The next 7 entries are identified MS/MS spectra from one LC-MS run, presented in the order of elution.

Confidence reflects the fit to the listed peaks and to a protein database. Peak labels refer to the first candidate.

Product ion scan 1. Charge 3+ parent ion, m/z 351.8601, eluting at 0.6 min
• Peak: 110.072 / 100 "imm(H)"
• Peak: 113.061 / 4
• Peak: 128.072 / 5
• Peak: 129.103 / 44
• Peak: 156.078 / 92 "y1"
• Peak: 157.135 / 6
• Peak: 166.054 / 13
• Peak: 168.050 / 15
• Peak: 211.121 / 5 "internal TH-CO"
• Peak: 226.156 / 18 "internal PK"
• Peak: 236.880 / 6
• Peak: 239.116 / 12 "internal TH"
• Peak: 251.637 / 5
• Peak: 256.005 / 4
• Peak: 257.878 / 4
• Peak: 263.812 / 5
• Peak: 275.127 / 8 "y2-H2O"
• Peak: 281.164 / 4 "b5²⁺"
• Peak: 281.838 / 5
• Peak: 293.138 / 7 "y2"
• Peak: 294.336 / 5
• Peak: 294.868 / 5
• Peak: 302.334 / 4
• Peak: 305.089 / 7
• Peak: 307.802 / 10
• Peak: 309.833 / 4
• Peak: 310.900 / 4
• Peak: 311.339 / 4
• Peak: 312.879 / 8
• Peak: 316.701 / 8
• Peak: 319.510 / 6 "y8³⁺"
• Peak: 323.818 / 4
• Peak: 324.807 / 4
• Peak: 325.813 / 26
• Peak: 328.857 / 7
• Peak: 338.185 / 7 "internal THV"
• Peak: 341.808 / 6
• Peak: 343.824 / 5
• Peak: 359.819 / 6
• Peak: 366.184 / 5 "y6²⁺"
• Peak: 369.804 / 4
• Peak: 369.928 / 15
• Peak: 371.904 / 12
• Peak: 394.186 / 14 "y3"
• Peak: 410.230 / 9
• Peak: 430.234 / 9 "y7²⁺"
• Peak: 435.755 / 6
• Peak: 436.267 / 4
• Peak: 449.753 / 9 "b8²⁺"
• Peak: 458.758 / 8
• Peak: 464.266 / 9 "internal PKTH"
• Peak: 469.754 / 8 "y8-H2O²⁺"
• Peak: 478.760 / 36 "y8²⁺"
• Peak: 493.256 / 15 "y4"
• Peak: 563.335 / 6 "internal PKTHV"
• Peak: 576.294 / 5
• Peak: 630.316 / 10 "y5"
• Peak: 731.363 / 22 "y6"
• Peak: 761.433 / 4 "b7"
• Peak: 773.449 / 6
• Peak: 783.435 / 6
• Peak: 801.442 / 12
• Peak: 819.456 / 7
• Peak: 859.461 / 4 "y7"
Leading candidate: PPKTHVTHH
Assignment confidence: almost certain

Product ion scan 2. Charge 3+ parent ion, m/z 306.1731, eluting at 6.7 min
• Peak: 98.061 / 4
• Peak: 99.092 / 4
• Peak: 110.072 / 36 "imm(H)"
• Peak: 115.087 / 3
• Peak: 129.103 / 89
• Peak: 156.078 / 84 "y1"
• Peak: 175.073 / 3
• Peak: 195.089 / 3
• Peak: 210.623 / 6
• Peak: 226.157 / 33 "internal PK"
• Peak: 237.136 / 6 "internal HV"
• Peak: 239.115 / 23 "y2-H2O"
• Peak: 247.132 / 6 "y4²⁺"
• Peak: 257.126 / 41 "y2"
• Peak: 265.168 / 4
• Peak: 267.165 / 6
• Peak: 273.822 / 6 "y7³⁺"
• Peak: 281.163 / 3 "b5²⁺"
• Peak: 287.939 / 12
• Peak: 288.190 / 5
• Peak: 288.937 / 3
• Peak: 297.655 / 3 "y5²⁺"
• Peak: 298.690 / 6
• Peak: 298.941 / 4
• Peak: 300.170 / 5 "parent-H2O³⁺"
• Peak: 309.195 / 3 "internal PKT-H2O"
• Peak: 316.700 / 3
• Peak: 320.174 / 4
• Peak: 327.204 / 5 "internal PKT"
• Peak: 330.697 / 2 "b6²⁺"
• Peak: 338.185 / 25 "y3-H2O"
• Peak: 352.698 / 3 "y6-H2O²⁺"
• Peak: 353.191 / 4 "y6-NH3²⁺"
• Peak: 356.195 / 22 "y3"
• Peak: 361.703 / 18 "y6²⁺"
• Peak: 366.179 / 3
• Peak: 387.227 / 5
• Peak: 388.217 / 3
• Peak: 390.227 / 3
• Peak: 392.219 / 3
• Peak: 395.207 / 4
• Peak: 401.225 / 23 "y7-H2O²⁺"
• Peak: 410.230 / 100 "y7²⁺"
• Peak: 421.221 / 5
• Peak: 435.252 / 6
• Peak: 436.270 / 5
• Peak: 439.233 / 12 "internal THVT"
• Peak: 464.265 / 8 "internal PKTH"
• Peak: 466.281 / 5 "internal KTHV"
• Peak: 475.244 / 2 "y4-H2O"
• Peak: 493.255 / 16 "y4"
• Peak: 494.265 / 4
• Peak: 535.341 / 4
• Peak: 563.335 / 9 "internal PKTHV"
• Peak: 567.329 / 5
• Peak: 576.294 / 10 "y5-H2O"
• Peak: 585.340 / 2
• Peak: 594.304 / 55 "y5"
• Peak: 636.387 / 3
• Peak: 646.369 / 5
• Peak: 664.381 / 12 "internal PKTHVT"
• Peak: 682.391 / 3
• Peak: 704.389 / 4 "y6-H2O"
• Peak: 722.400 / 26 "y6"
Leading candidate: PPKTHVTH
Assignment confidence: almost certain

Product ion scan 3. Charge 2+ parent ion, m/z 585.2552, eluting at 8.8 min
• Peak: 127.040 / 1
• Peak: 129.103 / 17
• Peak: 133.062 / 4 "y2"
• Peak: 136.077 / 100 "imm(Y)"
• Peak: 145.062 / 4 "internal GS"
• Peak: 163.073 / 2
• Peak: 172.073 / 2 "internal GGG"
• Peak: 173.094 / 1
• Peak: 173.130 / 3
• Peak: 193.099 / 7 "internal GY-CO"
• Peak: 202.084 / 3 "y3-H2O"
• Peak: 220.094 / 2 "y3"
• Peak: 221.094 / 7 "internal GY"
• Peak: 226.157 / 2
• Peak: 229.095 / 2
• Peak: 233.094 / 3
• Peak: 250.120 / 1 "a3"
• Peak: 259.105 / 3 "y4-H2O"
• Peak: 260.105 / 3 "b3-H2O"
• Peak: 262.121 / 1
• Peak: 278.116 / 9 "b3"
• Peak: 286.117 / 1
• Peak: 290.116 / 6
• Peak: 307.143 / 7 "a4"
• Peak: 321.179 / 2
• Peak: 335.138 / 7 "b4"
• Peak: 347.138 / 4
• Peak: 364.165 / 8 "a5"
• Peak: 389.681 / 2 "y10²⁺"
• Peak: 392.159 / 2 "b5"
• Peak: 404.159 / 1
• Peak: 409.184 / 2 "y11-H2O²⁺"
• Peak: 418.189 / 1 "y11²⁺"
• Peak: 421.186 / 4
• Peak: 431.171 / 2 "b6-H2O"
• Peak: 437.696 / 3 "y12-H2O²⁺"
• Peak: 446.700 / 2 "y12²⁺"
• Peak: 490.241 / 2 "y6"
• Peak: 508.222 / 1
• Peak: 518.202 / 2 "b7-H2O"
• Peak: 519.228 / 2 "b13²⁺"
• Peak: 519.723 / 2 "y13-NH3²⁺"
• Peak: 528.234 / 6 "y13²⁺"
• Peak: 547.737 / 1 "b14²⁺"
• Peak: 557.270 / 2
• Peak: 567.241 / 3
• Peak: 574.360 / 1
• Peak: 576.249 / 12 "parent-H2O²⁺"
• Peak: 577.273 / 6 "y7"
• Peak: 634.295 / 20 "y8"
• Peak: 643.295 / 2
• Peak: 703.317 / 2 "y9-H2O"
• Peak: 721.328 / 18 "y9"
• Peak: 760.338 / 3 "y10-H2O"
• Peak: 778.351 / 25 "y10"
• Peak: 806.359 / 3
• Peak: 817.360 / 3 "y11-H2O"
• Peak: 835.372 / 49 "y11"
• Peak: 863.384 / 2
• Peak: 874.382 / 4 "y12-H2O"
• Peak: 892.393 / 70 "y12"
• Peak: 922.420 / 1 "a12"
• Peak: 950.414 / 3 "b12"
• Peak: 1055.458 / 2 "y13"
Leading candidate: GGYGGGSGSRGGSGG
Assignment confidence: almost certain

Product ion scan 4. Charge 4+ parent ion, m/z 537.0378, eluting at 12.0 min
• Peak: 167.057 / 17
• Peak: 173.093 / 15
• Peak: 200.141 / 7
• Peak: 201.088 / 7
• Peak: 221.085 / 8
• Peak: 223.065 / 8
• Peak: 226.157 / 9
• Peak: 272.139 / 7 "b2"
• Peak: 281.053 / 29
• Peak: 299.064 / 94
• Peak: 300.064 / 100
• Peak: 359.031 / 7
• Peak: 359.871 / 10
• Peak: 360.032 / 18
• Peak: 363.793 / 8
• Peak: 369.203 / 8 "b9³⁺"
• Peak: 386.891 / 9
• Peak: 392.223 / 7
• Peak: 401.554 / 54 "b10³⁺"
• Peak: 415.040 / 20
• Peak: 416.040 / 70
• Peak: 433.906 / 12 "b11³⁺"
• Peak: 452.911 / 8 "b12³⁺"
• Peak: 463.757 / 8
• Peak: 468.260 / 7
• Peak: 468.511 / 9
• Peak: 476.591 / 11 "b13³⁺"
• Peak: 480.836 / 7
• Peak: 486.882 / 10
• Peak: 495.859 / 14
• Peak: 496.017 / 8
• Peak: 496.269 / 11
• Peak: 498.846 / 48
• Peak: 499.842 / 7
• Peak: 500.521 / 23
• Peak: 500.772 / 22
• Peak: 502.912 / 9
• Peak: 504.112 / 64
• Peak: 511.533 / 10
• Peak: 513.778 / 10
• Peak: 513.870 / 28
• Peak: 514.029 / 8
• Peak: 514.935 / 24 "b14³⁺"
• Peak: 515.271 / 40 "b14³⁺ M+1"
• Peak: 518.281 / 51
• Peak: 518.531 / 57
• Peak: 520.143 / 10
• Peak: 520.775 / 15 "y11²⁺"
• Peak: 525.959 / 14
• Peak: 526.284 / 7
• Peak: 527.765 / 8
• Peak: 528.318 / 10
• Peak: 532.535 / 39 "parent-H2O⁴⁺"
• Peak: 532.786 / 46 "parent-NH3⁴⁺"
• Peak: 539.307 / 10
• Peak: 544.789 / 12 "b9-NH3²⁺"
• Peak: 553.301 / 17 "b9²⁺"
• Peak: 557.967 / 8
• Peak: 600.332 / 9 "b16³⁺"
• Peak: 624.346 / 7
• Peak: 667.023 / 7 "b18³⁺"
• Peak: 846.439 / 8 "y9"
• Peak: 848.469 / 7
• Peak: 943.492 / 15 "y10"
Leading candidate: RDTYRRSAVPPGADKKAEAG
Assignment confidence: highly likely

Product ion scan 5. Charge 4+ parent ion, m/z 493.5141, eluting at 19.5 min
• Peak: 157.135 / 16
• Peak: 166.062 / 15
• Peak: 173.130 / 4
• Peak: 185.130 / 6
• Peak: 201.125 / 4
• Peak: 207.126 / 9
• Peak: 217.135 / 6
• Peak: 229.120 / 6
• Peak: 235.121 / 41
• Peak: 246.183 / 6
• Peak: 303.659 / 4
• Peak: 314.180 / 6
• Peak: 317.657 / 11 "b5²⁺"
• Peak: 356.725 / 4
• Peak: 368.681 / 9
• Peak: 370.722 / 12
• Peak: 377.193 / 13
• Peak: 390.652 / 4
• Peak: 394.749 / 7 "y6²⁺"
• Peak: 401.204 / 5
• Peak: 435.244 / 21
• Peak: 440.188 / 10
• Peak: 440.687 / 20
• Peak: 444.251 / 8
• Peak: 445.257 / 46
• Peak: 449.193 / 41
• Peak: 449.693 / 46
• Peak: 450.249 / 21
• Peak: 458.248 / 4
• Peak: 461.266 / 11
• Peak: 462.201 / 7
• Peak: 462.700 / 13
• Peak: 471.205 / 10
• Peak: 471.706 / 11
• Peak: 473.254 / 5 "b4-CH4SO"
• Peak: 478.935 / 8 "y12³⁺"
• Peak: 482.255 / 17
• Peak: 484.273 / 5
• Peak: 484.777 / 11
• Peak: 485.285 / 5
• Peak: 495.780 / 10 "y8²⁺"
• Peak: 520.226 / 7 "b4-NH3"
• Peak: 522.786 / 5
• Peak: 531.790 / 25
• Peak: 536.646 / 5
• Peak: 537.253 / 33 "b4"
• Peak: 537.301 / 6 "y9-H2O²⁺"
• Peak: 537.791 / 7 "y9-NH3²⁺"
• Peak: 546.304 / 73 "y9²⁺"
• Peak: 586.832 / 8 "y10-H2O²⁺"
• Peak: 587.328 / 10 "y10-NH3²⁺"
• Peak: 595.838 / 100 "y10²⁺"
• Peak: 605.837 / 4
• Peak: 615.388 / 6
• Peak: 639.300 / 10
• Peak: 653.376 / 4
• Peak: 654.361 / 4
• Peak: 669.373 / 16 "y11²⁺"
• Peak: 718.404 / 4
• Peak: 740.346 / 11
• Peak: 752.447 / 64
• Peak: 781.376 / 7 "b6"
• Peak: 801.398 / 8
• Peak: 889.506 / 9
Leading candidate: M(ox)KFNPFVTSDRSKNRK
Assignment confidence: highly likely

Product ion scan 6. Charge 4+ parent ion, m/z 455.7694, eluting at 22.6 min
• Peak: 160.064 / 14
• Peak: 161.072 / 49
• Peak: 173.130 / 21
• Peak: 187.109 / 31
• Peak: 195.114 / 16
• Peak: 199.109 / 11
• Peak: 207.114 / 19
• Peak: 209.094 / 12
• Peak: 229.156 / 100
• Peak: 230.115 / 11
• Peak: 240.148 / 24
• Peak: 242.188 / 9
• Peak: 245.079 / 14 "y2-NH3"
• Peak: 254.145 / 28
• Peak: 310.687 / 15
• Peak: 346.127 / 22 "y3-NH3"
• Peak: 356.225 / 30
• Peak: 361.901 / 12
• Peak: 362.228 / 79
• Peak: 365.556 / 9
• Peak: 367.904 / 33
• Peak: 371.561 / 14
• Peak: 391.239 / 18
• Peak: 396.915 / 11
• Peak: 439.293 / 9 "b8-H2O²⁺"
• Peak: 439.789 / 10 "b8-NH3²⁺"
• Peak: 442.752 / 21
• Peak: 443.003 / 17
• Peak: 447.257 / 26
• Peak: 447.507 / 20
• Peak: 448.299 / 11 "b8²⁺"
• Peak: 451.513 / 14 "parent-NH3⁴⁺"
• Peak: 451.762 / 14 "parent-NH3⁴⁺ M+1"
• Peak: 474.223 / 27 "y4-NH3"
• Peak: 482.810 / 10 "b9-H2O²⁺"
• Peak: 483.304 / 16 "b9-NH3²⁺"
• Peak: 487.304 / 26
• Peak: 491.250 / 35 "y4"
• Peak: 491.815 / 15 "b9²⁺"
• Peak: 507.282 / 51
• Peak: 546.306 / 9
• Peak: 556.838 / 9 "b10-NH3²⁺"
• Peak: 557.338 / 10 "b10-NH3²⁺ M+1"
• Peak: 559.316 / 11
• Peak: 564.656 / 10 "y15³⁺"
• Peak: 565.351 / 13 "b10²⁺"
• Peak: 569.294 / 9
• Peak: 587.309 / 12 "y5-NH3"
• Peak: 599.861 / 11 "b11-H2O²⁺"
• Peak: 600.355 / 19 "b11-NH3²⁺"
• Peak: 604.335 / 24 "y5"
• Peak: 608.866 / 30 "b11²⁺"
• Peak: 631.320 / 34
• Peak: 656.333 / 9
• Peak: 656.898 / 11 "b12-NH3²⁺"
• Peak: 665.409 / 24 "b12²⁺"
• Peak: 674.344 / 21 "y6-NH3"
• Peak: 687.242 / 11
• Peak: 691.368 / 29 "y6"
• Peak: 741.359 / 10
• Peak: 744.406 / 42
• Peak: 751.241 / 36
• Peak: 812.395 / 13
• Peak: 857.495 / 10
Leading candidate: KGKSRPKLSFSLKTQD
Assignment confidence: highly likely

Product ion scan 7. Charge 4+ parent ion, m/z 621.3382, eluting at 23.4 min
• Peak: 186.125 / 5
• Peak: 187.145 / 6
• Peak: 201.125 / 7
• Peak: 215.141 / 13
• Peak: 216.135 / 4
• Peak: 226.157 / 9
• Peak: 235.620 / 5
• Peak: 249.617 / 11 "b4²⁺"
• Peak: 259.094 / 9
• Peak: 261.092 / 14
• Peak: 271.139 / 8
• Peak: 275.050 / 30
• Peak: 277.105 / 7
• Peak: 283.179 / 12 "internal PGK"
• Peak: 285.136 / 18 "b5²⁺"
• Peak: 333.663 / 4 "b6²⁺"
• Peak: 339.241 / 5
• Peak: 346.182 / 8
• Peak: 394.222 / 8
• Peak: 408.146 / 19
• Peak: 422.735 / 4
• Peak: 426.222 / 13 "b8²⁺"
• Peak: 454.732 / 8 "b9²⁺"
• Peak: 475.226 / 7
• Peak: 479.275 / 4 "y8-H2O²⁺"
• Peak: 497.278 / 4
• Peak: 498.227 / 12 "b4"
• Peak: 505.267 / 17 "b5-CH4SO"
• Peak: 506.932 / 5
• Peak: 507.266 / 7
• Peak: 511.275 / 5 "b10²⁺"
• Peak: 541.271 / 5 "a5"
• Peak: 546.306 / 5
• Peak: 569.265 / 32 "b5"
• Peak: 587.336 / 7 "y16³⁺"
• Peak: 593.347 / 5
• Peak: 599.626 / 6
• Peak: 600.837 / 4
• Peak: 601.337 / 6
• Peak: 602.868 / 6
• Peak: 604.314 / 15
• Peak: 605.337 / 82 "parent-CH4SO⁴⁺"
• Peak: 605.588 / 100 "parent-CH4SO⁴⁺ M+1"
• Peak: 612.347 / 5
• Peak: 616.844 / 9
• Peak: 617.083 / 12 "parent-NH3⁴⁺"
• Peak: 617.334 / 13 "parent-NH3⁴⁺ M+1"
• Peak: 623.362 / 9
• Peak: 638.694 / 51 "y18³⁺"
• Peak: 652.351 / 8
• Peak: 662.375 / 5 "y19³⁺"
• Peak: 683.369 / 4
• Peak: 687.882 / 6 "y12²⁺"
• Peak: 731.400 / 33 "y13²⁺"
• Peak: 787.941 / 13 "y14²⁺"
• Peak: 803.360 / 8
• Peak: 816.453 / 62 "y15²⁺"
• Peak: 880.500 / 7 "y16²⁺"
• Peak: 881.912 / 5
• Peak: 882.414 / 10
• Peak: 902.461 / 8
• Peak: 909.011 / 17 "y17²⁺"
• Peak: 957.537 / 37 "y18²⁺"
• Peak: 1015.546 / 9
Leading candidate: GRM(ox)HAPGKGLSQSALPYRRSVPT
Assignment confidence: highly likely

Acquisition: Species: Homo sapiens. The study asks how aberrant SUMOylation shapes the HLA class-I immunopeptidome of lymphoma and other cancer cells. A panel of lymphoma cell lines was profiled by HLA-I ligandomics, and selected lines were treated with the SUMOylation inhibitor subasumstat (TAK-981), IFN-gamma or both. This deposit holds a single HLA class-I ligand run from one untreated panel cell line. Conditions of this sample: strain: Karpas-1106P; material: cells (cell line); health: primary mediastinal large B-cell lymphoma; extract: HLA class-I bound peptides (W6/32 immunopurification). Enzyme field: none; sample not digested. Note that the data were acquired on Q Exactive with HCD fragmentation.